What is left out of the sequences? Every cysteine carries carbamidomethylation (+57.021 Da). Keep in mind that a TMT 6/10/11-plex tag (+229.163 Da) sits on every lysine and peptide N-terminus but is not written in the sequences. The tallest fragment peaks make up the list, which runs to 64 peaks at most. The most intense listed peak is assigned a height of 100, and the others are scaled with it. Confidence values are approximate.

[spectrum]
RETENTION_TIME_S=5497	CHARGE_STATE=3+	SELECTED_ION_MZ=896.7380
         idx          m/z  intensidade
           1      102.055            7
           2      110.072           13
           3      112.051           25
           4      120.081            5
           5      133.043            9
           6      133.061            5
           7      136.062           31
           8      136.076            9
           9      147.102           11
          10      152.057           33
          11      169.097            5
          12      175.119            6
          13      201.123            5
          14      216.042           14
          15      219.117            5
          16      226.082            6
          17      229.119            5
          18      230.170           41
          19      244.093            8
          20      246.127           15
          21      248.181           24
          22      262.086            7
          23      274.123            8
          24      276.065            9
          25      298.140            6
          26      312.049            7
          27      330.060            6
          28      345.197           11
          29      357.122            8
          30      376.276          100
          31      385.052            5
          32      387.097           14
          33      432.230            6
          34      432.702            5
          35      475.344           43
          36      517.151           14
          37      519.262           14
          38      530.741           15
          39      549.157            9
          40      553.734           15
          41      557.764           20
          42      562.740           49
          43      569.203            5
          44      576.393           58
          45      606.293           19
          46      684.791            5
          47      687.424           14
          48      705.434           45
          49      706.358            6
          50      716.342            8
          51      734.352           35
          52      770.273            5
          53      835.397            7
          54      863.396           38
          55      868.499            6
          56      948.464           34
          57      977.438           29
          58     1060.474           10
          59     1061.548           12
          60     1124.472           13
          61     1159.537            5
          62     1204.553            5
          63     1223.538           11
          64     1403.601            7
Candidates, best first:
  DSSSQENM(+15.99)VEDCLY(+79.97)ETVK (99%)
Elemental formula: C102[13C]8H177N24[15N]2O45PS2; Mass error: +6.4 ppm; Backbone bonds with an ion: 15 of 17; From protein: Phosphoprotein associated with glycosphingolipid-enriched microdomains 1 (PAG1, Q9NWQ8); Protein positions: 168-185; Taxon: Homo sapiens; Residues the ladder does not order: E10-C12
Ions assigned:
- y1, 376.28
- y2, 475.34
- y3, 576.39
- y4, 705.43
- y5, 948.46
- y6, 1061.55
- b1, 345.20
- b2, 432.23
- b3, 519.26
- b4, 606.29
- b5, 734.35
- b6, 863.40
- b7, 977.44
- b8, 1124.47
- b9, 1223.54
- y4-H2O, 687.42
- y7-NH3, 1204.55
- b5-H2O, 716.34
- b8-CH4SO, 1060.47
- b9-CH4SO, 1159.54
- a5, 706.36
- a6, 835.40
- int. TV, 201.12
- int. EN-H2O, 226.08
- int. VE, 229.12
- int. EN, 244.09
- int. CL-CO, 246.13
- int. NM(+15.99), 262.09
- int. CL, 274.12
- int. DC, 276.07
- int. LY(+79.97), 357.12
- int. CLY(+79.97), 517.15
- immonium E, 102.06
- immonium C(cam), 133.04
- immonium Y, 136.08
- immonium Y(ph), 216.04
- whole tag, 230.17

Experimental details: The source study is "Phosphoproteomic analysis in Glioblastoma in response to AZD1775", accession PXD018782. Source organism: Homo sapiens. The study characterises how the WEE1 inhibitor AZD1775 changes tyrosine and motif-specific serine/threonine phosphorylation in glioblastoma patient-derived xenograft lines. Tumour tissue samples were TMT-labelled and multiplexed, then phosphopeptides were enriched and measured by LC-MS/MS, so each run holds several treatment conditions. Sample conditions: strain: patient-derived xenograft line GBM22; material: glioblastoma xenograft tumour tissue; health: glioblastoma; method: TMT6plex labelling. The protein sample was treated with trypsin for digestion. Precursors were fragmented using HCD.